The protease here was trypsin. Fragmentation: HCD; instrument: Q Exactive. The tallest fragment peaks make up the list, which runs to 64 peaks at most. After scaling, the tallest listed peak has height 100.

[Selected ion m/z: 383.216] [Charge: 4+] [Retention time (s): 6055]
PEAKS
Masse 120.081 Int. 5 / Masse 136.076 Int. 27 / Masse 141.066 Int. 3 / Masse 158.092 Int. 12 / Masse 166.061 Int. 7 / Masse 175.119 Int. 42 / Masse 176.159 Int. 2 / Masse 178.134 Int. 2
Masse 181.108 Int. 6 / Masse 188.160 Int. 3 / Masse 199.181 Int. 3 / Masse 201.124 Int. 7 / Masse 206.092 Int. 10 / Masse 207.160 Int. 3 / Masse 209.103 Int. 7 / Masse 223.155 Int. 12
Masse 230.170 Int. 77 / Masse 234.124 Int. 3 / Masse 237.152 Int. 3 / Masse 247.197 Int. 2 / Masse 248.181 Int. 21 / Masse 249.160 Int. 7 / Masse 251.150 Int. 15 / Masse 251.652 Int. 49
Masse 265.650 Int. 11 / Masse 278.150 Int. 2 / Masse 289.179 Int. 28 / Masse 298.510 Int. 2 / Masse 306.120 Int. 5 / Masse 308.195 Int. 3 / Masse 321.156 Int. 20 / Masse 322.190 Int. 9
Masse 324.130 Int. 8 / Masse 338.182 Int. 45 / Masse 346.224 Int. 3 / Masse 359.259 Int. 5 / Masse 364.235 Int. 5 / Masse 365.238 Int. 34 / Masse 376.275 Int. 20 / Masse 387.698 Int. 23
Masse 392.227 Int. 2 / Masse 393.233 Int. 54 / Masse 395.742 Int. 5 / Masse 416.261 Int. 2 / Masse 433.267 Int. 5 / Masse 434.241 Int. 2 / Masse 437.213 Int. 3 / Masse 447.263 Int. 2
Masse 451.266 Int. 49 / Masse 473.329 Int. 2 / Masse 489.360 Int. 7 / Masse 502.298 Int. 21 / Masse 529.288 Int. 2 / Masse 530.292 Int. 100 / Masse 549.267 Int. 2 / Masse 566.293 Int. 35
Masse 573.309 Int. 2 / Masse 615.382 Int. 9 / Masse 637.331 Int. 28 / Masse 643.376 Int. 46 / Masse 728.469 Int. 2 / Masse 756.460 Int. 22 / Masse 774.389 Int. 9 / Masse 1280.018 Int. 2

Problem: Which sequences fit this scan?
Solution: (tmt)-YHIIHADIYR, 99%

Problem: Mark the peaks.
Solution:
Imm-Y: 136.076
y1-NH3: 158.092
y1: 175.119
internal-HA-CO: 181.108
internal-HA: 209.103
internal-HI-CO: 223.155
intact tag: 230.170
internal-HI: 251.150
b2^2: 265.650
b5^3: 298.510
y2-NH3: 321.156
b3^2: 322.190
internal-HAD: 324.130
y2: 338.182
internal-HII: 364.235
a1: 365.238
y6^2: 387.698
b1: 393.233
y3-NH3: 434.241
internal-IHAD: 437.213
b5^2: 447.263
y3: 451.266
a2: 502.298
b2: 530.292
y4-NH3: 549.267
y4: 566.293
a3: 615.382
y5: 637.331
b3: 643.376
a4: 728.469
b4: 756.460
y6: 774.389